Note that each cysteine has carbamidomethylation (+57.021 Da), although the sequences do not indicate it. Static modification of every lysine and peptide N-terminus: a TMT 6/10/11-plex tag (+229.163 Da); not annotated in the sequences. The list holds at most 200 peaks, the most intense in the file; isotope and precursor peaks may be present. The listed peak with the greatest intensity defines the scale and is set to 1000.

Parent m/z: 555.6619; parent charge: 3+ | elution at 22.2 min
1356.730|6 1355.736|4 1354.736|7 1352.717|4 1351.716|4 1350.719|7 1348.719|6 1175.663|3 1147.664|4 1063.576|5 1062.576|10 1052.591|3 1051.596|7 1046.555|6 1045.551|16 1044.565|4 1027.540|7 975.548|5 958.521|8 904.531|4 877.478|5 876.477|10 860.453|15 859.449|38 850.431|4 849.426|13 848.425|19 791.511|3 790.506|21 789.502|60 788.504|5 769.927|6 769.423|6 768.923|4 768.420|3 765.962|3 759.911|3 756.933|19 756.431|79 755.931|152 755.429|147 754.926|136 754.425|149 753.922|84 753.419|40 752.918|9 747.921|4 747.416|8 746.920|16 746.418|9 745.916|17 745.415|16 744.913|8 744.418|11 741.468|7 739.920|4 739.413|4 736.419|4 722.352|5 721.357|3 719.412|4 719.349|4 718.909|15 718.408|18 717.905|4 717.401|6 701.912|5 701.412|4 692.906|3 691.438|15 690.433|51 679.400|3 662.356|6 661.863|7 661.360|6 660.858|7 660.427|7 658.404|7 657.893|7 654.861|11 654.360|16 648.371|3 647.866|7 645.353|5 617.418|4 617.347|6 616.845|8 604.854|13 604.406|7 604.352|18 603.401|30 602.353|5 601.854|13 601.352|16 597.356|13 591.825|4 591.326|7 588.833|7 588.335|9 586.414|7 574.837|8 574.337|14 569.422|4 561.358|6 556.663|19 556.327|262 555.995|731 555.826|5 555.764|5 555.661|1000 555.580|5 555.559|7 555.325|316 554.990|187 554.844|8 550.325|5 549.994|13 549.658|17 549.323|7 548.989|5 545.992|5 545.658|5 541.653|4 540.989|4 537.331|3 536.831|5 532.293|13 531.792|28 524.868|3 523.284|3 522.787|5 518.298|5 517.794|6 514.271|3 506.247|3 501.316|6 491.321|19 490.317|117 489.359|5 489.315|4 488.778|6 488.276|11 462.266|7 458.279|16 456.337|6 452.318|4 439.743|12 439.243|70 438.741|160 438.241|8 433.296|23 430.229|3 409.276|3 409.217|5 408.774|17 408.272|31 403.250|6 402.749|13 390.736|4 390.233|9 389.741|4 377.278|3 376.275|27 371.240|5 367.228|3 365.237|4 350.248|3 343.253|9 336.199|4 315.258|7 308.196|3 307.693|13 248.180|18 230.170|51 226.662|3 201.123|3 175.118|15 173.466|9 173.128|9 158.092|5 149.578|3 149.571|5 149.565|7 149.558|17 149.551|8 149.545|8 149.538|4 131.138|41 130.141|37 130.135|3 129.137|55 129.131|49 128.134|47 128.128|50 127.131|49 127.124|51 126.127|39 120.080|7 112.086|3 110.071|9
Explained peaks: 376.275 -> y1 +K, 433.296 -> y2 +G, 490.317 -> y3 +G, 603.401 -> y4 +I, 690.433 -> y5 +S, 789.502 -> y6 +V, 904.531 -> y7 +D, 1051.596 -> y8 +F, 604.352 -> y9(2+) +R, 661.863 -> y10(2+) +D, 343.253 -> b1 +I, 458.279 -> b2 +D, 307.693 -> b3(2+) +R, 876.477 -> b5 +FD, 438.741 -> b5(2+), 975.548 -> b6 +V, 488.276 -> b6(2+), 1062.576 -> b7 +S, 531.792 -> b7(2+), 1175.663 -> b8 +I, 588.335 -> b8(2+), 616.845 -> b9(2+) +G, 645.353 -> b10(2+) +G, 597.356 -> b3-17, 744.418 -> b4-17, 859.449 -> b5-17, 430.229 -> b5-17(2+), 958.521 -> b6-17, 1044.565 -> b7-18, 1045.551 -> b7-17, 522.787 -> b7-18(2+), 315.258 -> a1, 1147.664 -> a8, 549.658 -> parent-18(3+), 555.661 -> parent(3+), 173.128 -> int(SI-28), 201.123 -> int(SI), 112.086 -> imm R-17, 120.080 -> imm F, 230.170 -> cleaved tag, 126.127 -> reporter ion, 127.124 -> reporter ion, 127.131 -> reporter ion, 128.128 -> reporter ion, 128.134 -> reporter ion, 129.131 -> reporter ion, 129.137 -> reporter ion, 130.135 -> reporter ion, 130.141 -> reporter ion, 131.138 -> reporter ion, 308.196 -> b3(2+)+i, 377.278 -> y1+i, 439.243 -> b5(2+)+i, 439.743 -> b5(2+)+2i, 488.778 -> b6(2+)+i, 491.321 -> y3+i, 523.284 -> b7-18(2+)+i, 532.293 -> b7(2+)+i, 549.994 -> parent-18(3+)+i, 550.325 -> parent-18(3+)+2i, 555.995 -> parent(3+)+i, 556.327 -> parent(3+)+2i, 556.663 -> parent(3+)+3i, 588.833 -> b8(2+)+i, 604.406 -> y4+i, 604.854 -> y9(2+)+i, 617.347 -> b9(2+)+i, 691.438 -> y5+i, 790.506 -> y6+i, 791.511 -> y6+2i, 860.453 -> b5-17+i, 877.478 -> b5+i, 1046.555 -> b7-17+i, 1052.591 -> y8+i, 1063.576 -> b7+i
Sequences that fit:
1) IDRFDVSIGGK (very strong)
Formula: C69[13C]8H127N17[15N]2O21; Error: -1.5 ppm; Explained intensity: 62%; Bonds covered: 10 of 10; Taxon: Chaetomium thermophilum; Precursor neutral mass: 1663.964 Da; Residues whose order the peaks leave open: none

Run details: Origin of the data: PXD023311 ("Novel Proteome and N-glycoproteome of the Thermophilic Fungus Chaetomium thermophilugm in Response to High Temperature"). This sample is of Thermochaetoides thermophila origin. Conditions of this sample: strain: CGMCC 3.17990; material: mycelium; medium: CCM medium; time: 3 days growth; temperature: 30, 50 and 55 °C mixed in one TMT set; fraction: 14. Cleaved with trypsin. MS/MS on Q Exactive Plus, fragmentation by HCD.